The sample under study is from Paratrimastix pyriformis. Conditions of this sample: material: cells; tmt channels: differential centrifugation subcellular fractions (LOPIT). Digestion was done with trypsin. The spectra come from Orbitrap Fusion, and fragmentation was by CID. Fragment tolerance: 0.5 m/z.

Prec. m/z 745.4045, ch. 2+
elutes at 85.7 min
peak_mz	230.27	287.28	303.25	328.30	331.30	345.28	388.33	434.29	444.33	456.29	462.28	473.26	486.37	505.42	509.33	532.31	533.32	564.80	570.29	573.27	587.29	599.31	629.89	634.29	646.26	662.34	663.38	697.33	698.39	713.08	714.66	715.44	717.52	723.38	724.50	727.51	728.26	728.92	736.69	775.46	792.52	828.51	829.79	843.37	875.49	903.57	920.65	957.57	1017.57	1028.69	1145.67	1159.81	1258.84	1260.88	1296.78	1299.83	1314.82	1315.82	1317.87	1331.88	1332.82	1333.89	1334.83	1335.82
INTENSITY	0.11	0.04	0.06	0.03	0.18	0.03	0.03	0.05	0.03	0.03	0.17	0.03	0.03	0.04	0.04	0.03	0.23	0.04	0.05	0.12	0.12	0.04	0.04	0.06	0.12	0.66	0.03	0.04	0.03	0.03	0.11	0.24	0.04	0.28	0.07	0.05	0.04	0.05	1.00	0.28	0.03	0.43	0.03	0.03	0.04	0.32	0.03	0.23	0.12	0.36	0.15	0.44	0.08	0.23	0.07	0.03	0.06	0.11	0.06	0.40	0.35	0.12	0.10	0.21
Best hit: (+229.16)-TMAELQNQLGR (prob. 99%)
PTMs: a TMT 6/10/11-plex tag on the N-terminus | Elemental formula: C59[13C]4H109N18[15N]O20S | Calculated monoisotopic mass: 1488.7922 Da | Share of listed intensity explained: 63% | Bonds covered: 10 of 10 | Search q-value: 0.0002 | Source protein: Adhesin domain-containing protein (PAPYR_3723, A0ABQ8UMH5) | Observed mass: 1488.794 Da | Residues whose order the peaks leave open: none
Peak assignments:
| m/z | ion |
|---|---|
| 736.69 | precursor-H2O²⁺ |
| 662.34 | b4 |
| 1159.81 | y10 |
| 828.51 | y7 |
| 1028.69 | y9 |
| 903.57 | b6 |
| 775.46 | b5 |
| 715.44 | y6 |
| 533.32 | b3 |
| 957.57 | y8 |
| 331.30 | b1 |
| 462.28 | b2 |
| 1145.67 | b8 |
| 1017.57 | b7 |
| 587.29 | y5 |
| 1315.82 | b10 |
| 1258.84 | b9 |
| 303.25 | a1 |
| 570.29 | y5-NH3 |
| 434.29 | a2 |
| 505.42 | a3 |
| 875.49 | a6 |
| 473.26 | y4 |
| 345.28 | y3 |
| 456.29 | y4-NH3 |
| 663.38 | b4 iso1 |
| 328.30 | y3-NH3 |
| 444.33 | b2-H2O |